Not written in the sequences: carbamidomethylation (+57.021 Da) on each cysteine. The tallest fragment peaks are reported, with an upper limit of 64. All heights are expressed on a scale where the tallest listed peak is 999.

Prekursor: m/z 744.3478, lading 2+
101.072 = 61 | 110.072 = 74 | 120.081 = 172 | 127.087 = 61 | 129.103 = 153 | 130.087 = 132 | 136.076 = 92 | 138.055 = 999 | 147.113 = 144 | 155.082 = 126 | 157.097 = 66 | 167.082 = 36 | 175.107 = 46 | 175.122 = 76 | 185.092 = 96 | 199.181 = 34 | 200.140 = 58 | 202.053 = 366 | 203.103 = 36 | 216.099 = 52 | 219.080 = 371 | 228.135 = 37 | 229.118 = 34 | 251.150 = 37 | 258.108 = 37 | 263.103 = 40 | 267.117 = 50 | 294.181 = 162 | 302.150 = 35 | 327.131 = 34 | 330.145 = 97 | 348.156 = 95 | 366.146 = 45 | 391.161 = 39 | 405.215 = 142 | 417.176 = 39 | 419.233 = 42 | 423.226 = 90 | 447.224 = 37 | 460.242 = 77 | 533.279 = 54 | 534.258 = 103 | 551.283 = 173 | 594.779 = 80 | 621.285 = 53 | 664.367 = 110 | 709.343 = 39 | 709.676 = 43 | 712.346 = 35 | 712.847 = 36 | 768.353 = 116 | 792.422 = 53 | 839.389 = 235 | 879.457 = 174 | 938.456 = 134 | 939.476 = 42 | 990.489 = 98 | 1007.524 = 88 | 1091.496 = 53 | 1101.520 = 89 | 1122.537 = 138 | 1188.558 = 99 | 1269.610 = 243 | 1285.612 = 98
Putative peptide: SMFDQSQIQEFK
Certainty: almost certain
Chemical formula: C65H98N16O22S
Calculated monoisotopic mass: 1486.6762 Da
Precursor error: +3.2 ppm
Bond coverage: 10 of 11
From protein: Myosin regulatory light chain 10 (MYL10, Q9BUA6)
Protein positions: 45-56
Taxon: Homo sapiens
Peaks accounted for: imm. Q 101.072 | imm. F 120.081 | y1-H2O 129.103 | y1-NH3 130.087 | y1 147.113 | b2 219.080 | y2 294.181 | b3 366.146 | int(FDQ) 391.161 | y3-H2O 405.215 | y3 423.226 | y4-NH3 534.258 | y4 551.283 | y5 664.367 | y6 792.422 | y7 879.457 | y8-NH3 990.489 | y8 1007.524 | y9 1122.537 | y10 1269.610

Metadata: In terms of species, the sample is from Homo sapiens. The sample: material: liver tissue; method: LC-MS/MS, Q Exactive HF. The method of fragmentation was HCD.